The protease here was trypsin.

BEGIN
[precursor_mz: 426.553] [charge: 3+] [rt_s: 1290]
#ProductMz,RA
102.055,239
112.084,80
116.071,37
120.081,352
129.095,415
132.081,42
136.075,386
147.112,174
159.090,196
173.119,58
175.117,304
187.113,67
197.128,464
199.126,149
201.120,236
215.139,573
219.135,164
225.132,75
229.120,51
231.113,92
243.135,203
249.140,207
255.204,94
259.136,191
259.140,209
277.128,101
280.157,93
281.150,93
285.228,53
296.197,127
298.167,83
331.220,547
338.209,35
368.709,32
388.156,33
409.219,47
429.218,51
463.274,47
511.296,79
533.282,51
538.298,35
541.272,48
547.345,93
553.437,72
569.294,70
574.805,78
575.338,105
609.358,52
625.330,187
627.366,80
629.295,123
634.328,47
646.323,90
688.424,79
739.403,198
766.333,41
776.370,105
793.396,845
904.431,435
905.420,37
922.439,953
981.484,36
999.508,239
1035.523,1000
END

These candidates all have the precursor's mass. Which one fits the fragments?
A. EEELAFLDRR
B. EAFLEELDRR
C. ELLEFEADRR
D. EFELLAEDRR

C

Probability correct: 0.99
Identified fragments:
175.117 y1 +R
331.220 y2 +R
646.323 y5 +EAD
793.396 y6 +F
922.439 y7 +E
1035.523 y8 +L
574.805 y9^2 +L
243.135 b2 +EL
429.218 y3-17
629.295 y5-17
776.370 y6-17
904.431 y7-18
905.420 y7-17
338.209 b3-18
102.055 a1
215.139 a2
120.081 immonium F